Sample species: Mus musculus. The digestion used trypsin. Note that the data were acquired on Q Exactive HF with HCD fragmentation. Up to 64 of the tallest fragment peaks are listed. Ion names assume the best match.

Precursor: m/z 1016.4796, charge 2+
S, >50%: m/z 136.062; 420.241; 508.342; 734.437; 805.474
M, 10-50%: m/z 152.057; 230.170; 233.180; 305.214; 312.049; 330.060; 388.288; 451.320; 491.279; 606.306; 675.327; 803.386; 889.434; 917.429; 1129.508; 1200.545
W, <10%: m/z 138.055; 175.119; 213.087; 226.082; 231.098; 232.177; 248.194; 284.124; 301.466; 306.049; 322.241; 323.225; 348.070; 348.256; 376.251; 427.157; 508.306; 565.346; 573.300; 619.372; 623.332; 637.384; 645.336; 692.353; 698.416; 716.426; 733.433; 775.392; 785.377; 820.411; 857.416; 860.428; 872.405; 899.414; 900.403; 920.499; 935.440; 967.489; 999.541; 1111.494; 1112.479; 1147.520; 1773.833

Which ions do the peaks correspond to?
451.320 → y1 +K[TMTpro]
508.342 → y2 +G
637.384 → y3 +E
734.437 → y4 +P
805.474 → y5 +A
920.499 → y6 +D
420.241 → b1 +[TMTpro]-D
491.279 → b2 +A
606.306 → b3 +D
619.372 → y3-H2O
716.426 → y4-H2O
999.541 → y7-H2O
675.327 → b4-H3PO4
803.386 → b5-H3PO4
917.429 → b6-H3PO4
1129.508 → b8-H3PO4
1200.545 → b9-H3PO4
967.489 → precursor-H3PO4++
213.087 → PD internal
284.124 → PDA internal
305.214 → cleaved tag

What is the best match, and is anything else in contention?
[TMTpro]-DADS[Phospho]QNPDAPEGK[TMTpro] [99%]

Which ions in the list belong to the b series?
b1, b2 and b3.

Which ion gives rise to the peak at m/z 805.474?
It is y5 at m/z 805.474: the last 5 residues (APEGK), charge 1+.

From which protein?
Coatomer subunit alpha (Copa, Q8CIE6), residues 399 to 411.

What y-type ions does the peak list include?
y1, y2, y3, y4, y5 and y6.